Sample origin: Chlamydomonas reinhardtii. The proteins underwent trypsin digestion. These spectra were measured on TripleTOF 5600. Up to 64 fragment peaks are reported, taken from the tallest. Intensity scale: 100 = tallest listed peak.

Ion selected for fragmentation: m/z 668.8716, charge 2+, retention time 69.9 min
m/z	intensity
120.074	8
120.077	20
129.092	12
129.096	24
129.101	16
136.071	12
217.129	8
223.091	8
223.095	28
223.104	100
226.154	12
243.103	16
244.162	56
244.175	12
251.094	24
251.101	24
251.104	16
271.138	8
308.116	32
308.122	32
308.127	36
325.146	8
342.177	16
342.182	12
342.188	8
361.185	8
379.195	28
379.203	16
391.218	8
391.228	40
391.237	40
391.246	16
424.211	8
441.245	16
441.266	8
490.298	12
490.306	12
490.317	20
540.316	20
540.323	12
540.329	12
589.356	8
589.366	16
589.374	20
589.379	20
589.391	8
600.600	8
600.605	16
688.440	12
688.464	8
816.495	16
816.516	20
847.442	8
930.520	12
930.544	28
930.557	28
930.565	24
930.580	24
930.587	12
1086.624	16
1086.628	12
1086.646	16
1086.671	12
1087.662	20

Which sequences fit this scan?
SYGVNQVVVFPK
Reliability: 99%
Other possibilities: none close

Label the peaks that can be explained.
244.162 is y2 +PK; 391.237 is y3 +F; 490.306 is y4 +V; 589.374 is y5 +V; 688.440 is y6 +V; 816.495 is y7 +Q; 930.544 is y8 +N; 1086.628 is y10 +GV; 251.104 is b2 +SY; 308.122 is b3 +G; 847.442 is b8; 129.101 is y1-H2O; 226.154 is y2-H2O; 223.104 is a2; 271.138 is int(GVN); 342.177 is int(VNQ); 441.245 is int(VNQV)